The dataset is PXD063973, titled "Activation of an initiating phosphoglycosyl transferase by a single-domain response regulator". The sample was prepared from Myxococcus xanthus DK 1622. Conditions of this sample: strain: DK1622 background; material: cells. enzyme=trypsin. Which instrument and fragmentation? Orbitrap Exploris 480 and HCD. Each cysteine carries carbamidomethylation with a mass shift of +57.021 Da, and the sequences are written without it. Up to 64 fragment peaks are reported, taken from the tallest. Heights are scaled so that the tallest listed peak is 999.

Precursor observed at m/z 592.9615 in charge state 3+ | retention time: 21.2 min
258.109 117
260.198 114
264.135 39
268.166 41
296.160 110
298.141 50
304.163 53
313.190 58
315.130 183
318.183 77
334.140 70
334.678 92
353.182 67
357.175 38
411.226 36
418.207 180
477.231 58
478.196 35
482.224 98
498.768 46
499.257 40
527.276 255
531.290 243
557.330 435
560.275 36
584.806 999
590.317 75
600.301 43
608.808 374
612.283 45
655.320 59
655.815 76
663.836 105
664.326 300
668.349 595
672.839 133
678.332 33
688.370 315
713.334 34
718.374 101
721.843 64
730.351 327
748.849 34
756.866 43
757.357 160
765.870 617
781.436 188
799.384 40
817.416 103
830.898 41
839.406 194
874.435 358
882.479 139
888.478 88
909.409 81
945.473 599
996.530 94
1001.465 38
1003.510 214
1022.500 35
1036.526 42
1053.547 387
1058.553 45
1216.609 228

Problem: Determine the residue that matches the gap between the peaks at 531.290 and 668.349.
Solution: With a residue mass of 137.059, histidine (H) matches the gap of 137.059.

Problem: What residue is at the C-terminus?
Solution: Arginine (R).

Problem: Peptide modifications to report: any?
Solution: No modifications to list.

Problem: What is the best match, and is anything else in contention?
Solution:
  VFADQYGNTIHLNER (99%)

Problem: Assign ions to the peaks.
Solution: {"y2": 304.163, "int ADQ": 315.130, "b3": 318.183, "int FAD": 334.140, "y5^2+": 334.678, "int LNE": 357.175, "y3": 418.207, "int ADQY": 478.196, "y8^2+": 498.768, "y9^2+": 527.276, "y4": 531.290, "y10-NH3^2+": 600.301, "y10^2+": 608.808, "y11-H2O^2+": 663.836, "y11-NH3^2+": 664.326, "y5": 668.349, "y11^2+": 672.839, "y12-NH3^2+": 721.843, "y12^2+": 730.351, "y13-H2O^2+": 756.866, "y13-NH3^2+": 757.357, "y13^2+": 765.870, "y6": 781.436, "y14-NH3^2+": 830.898, "y14^2+": 839.406, "y7": 882.479, "y8": 996.530, "y9-NH3": 1036.526, "y9": 1053.547, "y10": 1216.609}